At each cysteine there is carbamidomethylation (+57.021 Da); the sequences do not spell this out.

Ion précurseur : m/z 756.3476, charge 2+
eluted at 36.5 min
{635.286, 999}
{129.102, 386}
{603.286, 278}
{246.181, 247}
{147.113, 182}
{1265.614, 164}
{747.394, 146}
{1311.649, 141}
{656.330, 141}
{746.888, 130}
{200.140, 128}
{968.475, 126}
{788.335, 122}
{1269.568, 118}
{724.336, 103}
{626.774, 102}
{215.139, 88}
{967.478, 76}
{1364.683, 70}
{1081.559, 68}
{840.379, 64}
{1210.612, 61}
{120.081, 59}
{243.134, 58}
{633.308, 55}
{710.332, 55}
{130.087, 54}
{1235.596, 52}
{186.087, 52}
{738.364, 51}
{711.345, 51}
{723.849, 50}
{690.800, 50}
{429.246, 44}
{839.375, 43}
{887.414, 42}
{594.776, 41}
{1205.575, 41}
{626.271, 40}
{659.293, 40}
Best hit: IEPGNNVEEAHM[Oxidation]R
Posterior probability: 90%
Mods: oxidation on M12
Elemental formula: C61H98N20O23S
Monoisotopic mass: 1510.6834 Da
Bonds covered: 3 of 12
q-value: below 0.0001
Residues whose order the peaks leave open: I1-E2, P3-V7, E9-R13
Fragment ions:
  215.139 a2+
  243.134 b2+
  603.286 y11-CH4SO++
  626.774 y11-NH3++
  635.286 y11++
  659.293 y5+
  690.800 y12-H2O++
  724.336 y6-CH4SO+
  788.335 y6+
  1269.568 y11+

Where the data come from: Enzyme: trypsin. Mass spectrometer Orbitrap Exploris 480, fragmentation HCD.